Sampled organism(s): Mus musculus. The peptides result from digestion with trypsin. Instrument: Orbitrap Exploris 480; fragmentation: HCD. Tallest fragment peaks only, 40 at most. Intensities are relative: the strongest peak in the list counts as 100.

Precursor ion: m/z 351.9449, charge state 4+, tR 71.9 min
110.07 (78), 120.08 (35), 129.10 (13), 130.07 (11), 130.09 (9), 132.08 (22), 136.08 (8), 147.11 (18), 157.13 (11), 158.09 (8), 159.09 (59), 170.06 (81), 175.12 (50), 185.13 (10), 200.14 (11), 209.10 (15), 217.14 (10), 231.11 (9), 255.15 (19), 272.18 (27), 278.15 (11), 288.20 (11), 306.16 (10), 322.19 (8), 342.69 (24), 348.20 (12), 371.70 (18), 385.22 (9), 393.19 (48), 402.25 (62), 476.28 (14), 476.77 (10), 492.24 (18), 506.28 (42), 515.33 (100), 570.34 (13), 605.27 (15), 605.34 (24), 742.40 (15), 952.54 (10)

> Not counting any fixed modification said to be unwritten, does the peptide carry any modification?
No modifications to list.

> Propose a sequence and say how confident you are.
MLAHPLHVISMR - high, 99%

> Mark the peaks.
imm H (110.07) | y1 (175.12) | y3 (393.19) | y4 (506.28) | y5 (605.34) | y6++ (371.70) | y6 (742.40) | HPL internal (348.20) | y8++ (476.77) | y2 (306.16) | y8 (952.54) | a2 (217.14) | LAH internal (322.19) | y1-NH3 (158.09)

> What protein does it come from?
Mitochondrial carrier homolog 1 (Mtch1, Q791T5), residues 210 to 221.

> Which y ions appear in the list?
y1, y2, y3, y4, y5, y6 and y8.

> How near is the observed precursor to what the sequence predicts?
The calculated m/z equals 351.9455; accordingly, the error equals -1.8 ppm.

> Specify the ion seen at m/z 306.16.
The peak at m/z 306.16 is assigned to y2, which represents the last 2 residues (MR), charge 1+.